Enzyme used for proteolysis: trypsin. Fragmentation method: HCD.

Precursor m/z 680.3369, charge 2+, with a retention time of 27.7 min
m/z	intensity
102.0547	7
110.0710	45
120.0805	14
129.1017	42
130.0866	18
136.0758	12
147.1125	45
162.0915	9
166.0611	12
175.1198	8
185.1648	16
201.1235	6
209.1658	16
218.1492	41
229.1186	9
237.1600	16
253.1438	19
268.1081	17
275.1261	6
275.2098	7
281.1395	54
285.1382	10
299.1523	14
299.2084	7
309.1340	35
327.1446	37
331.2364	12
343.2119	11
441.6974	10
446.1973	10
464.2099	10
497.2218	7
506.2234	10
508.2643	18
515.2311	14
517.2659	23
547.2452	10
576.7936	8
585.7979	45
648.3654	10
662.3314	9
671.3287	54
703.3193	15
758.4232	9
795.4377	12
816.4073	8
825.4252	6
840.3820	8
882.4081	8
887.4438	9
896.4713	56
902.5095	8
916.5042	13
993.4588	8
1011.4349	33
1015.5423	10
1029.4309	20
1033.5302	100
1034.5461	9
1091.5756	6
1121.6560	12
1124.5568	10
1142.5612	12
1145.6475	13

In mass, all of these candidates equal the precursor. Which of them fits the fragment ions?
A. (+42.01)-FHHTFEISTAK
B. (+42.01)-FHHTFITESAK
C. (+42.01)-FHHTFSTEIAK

The peptide is (+42.01)-FHHTFSTEIAK (C).

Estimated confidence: 99%
Matched peaks: 147.11 is y1, 218.15 is y2, 331.24 is y3, 648.37 is y6, 795.44 is y7, 896.47 is y8, 1033.53 is y9, 517.27 is y9^2, 585.80 is y10^2, 327.14 is b2, 464.21 is b3, 1029.43 is b8, 515.23 is b8^2, 129.10 is y1-18, 130.09 is y1-17, 201.12 is y2-17, 508.26 is y9-18^2, 576.79 is y10-18^2, 309.13 is b2-18, 446.20 is b3-18, 547.25 is b4-18, 441.70 is b7-18^2, 1011.43 is b8-18, 506.22 is b8-18^2, 162.09 is a1, 299.15 is a2, 671.33 is precursor-18^2, 275.13 is int(HH), 102.05 is immonium E, 110.07 is immonium H, 120.08 is immonium F